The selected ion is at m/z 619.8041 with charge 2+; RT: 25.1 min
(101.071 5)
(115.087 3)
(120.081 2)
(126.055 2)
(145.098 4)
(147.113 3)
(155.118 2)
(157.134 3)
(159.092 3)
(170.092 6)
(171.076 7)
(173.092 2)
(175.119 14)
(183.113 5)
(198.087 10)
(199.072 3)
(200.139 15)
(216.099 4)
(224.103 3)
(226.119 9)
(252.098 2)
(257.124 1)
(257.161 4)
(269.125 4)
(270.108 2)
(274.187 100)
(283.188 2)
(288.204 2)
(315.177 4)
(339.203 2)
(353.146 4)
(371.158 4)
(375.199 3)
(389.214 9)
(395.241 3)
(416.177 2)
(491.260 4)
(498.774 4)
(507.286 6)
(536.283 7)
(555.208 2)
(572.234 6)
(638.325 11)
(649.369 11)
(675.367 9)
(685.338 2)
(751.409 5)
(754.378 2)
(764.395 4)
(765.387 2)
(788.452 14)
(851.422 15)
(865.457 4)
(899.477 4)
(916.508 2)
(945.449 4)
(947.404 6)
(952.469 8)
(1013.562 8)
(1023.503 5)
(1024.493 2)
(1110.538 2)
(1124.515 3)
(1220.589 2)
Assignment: QSATSDLFN[Deamidated]VR
ID confidence: very high, 99%
Modifications: deamidation on N9
Calculated mass: 1237.5939 Da
Precursor error: -0.2 ppm
Explained intensity: 57%
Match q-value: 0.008
Organism: Acanthamoeba castellanii
Order not fixed by the main ion series: none
Marked peaks: 175.119 = y1 +R, 274.187 = y2 +V, 389.214 = y3 +N[Deamidated], 536.283 = y4 +F, 649.369 = y5 +L, 764.395 = y6 +D, 851.422 = y7 +S, 952.469 = y8 +T, 1023.503 = y9 +A, 1110.538 = y10 +S, 216.099 = b2 +QS, 257.161 = y2-NH3, 198.087 = b2-H2O, 199.072 = b2-NH3, 269.125 = b3-H2O, 270.108 = b3-NH3, 371.158 = b4-NH3, 572.234 = b6-H2O, 947.404 = b9-H2O, 101.071 = a1, 145.098 = internal AT-CO, 173.092 = internal AT, 120.081 = immonium F

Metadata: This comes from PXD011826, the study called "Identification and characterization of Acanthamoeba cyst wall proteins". The analysed material came from Acanthamoeba castellanii str. Neff. Sample conditions: strain: Neff; material: purified mature cyst walls. The proteins had been digested by trypsin.